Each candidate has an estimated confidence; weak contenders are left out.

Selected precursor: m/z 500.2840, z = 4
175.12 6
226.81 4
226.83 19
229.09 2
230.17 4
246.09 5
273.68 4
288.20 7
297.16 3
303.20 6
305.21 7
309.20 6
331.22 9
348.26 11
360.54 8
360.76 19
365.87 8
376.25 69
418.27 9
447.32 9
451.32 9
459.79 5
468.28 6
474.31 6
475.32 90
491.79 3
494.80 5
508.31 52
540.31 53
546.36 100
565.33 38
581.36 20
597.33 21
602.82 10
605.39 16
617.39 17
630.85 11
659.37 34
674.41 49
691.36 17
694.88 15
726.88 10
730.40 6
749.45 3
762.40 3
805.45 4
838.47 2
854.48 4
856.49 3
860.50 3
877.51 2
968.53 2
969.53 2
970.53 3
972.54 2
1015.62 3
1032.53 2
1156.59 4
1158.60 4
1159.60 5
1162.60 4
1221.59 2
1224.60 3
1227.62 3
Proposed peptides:
1) (+304.21)-AVAAGMNPM(+15.99)DLK(+304.21)R - 99%
Modified residues: a TMTpro tag on the N-terminus, oxidation on M9 and a TMTpro tag on K12 | Elemental formula: C73[13C]14H150N20[15N]4O24S2 | Monoisotopic mass: 1997.1047 Da | Mass error: +1.1 ppm | Matched intensity: 76% | Precursor neutral mass: 1997.107 Da | Order not shown by the fragments: L11-K12
Annotated peaks: 175.12 [y1] | 246.09 [internal-MN] | 305.21 [whole tag] | 348.26 [a1] | 360.54 [y6+++] | 360.76 [y3++] | 376.25 [b1] | 418.27 [y4++] | 447.32 [a2] | 459.79 [y5-CH4SO++] | 475.32 [b2] | 491.79 [y5++] | 508.31 [y6-CH4SO++] | 540.31 [y6++] | 546.36 [b3] | 565.33 [y7-CH4SO++] | 597.33 [y7++] | 617.39 [b4] | 659.37 [y9-CH4SO++] | 674.41 [b5] | 691.36 [y9++] | 694.88 [y10-CH4SO++] | 726.88 [y10++] | 730.40 [y11-CH4SO++] | 762.40 [y11++] | 805.45 [b6] | 1015.62 [y6-CH4SO]

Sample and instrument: Peptides were produced with trypsin as the protease. The peptides were measured on Orbitrap Fusion Lumos.